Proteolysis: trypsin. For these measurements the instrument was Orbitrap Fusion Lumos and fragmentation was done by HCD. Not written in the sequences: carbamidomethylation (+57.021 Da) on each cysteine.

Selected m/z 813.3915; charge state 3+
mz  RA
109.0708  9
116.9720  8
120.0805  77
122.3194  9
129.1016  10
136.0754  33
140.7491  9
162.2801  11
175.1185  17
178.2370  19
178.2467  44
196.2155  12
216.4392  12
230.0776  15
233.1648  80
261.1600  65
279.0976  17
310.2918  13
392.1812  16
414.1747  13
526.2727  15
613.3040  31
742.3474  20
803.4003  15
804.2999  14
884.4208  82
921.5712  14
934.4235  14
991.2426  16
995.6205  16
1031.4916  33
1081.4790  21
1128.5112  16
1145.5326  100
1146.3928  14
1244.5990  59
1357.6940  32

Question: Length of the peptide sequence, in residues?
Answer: Residues: 21.

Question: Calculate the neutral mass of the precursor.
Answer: 2437.153 Da [(m/z − 1.00728) × 3].

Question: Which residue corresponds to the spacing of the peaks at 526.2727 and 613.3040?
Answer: Gap: 87.0313 | Match: serine (S) | Residue mass: 87.0320

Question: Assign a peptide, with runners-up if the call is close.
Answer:
* LFAENDIDYLVNFAAESHVDR, probability 99%

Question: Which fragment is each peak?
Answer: 120.0805 (imm F), 136.0754 (imm Y), 175.1185 (y1), 230.0776 (int. ND), 233.1648 (a2), 261.1600 (b2), 279.0976 (int. DY), 392.1812 (int. IDY), 526.2727 (y4), 613.3040 (y5), 742.3474 (y6), 803.4003 (b7), 884.4208 (y8), 1031.4916 (y9), 1081.4790 (b9), 1128.5112 (y10-NH3), 1145.5326 (y10), 1244.5990 (y11), 1357.6940 (y12)

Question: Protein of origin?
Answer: dTDP-glucose 4,6-dehydratase (rfbB, A0A2D3LK01), residues 73 to 93; the same sequence is also encoded elsewhere (other genes: 2).

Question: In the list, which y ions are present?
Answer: y1, y4, y5, y6, y8, y9, y10, y11 and y12.

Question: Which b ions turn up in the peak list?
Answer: b2, b7 and b9.

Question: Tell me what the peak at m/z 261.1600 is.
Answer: m/z 261.1600 is b2: the first 2 residues (LF), charge 1+.